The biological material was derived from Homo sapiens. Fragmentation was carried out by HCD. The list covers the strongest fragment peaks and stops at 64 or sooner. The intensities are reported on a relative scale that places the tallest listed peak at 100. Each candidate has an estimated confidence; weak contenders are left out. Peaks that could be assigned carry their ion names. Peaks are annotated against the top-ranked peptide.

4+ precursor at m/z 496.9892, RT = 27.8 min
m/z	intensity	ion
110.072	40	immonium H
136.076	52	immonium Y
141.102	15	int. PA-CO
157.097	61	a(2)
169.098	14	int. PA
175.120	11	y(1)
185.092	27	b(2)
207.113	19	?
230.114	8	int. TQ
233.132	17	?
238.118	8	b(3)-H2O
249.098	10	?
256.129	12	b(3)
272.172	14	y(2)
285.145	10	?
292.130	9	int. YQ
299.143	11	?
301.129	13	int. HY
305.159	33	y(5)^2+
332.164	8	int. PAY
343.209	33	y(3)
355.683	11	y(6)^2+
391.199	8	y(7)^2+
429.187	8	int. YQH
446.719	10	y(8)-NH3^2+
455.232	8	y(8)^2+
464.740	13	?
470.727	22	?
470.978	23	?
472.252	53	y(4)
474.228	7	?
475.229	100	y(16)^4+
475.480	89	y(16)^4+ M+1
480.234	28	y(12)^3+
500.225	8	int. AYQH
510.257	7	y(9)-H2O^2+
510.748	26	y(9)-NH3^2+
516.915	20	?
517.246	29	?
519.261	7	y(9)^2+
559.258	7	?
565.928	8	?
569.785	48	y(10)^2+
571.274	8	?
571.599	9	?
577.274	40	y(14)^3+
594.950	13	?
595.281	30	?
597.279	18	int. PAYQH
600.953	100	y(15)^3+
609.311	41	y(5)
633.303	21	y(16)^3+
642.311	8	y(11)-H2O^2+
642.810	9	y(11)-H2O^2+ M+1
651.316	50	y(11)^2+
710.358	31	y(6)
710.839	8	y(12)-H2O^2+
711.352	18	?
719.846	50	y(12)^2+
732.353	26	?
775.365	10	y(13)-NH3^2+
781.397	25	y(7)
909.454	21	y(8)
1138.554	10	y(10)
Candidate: SPAYQHYTQQATHEAPR (secure, 99%)
Molecular formula: C86H125N27O28; Calculated mass: 1983.9187 Da; Error: +4.5 ppm; Intensity explained: 80%; From protein: Transmembrane protein 184A (TMEM184A, Q6ZMB5); Position in protein: 368-384; Taxon: Homo sapiens; Precursor neutral mass: 1983.928 Da; Stretches of unproven order: Y4-Q5